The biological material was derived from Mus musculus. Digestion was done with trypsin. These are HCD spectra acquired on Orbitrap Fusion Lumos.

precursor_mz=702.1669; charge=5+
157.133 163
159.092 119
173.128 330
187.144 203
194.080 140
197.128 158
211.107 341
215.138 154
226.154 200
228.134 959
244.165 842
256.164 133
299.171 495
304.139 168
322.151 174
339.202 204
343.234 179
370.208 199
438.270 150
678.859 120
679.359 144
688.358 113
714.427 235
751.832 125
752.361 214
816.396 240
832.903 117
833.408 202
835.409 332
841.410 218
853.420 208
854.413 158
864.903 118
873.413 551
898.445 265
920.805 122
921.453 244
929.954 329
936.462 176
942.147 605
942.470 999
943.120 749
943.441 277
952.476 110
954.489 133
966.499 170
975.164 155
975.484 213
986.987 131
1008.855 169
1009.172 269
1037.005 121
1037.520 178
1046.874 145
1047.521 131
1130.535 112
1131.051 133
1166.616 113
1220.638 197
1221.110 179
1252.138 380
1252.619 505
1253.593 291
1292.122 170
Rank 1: VQAALTVPSHPYGITLLNC(cam)DGHSM(ox)TLGWKVPK
Conf.: 90%
Alternatives: none
Molecular formula: C157H248N42O45S2 | Calculated mass: 3505.7850 Da | Intensity explained: 46% | Cleavages seen: 15 of 31 | Species: Mus musculus | Precursor neutral mass: 3505.798 Da
Matched peaks: [(159.09, "imm W"), (211.11, "b2-NH3"), (226.15, "y2-H2O"), (228.13, "b2"), (244.17, "y2"), (256.16, "int. AAL"), (299.17, "b3"), (304.14, "int. PSH-H2O"), (322.15, "int. PSH"), (343.23, "y3"), (370.21, "b4"), (678.86, "y12^2+"), (679.36, "y12^2+ isotope"), (714.43, "y6"), (816.40, "y14^2+"), (841.41, "y15-CH4SO^2+"), (864.90, "y15-NH3^2+"), (873.41, "y15^2+"), (921.45, "y16-NH3^2+"), (929.95, "y16^2+"), (942.15, "y25^3+"), (975.16, "y26^3+"), (1008.86, "y27^3+"), (1037.01, "y18^2+"), (1252.14, "y22^2+")]